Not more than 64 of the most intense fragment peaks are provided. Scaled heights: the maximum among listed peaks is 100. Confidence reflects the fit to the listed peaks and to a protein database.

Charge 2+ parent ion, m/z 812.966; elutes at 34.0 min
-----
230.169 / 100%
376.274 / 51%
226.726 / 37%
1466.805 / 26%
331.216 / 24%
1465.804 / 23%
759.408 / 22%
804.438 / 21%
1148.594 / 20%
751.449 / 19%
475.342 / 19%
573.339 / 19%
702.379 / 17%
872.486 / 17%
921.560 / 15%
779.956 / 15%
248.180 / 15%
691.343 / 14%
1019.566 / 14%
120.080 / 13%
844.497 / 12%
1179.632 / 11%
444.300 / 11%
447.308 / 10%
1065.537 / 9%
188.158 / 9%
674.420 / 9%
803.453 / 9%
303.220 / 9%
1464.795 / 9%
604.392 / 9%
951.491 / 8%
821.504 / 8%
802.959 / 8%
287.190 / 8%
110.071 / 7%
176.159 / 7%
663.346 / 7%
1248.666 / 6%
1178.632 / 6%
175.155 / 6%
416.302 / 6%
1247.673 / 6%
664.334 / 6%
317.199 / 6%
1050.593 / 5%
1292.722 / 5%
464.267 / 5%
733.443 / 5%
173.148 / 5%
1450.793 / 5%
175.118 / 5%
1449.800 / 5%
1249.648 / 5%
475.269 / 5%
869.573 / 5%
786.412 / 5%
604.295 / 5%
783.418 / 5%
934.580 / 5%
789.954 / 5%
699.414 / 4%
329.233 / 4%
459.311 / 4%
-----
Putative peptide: [TMT6plex]-SSAESLFNLAK[TMT6plex] (prob. 0.99)
Molecular formula: C67[13C]8H123N15[15N]2O22; Calculated mass: 1623.9238 Da; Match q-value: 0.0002; Neutral mass: 1623.917 Da; Residues the ladder does not order: S2-A3, E4-S5
Marked peaks:
120.080 → F immonium
230.169 → tag ion
317.199 → b1
376.274 → y1
447.308 → y2
475.269 → b3
663.346 → a5
691.343 → b5
786.412 → b6-H2O
804.438 → b6
821.504 → y5
934.580 → y6
951.491 → b7
1065.537 → b8
1178.632 → b9
1249.648 → b10

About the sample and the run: Species sampled: Arabidopsis thaliana. Sample details: material: whole seedlings. Enzyme: trypsin. How were the spectra acquired? On Q Exactive, using HCD.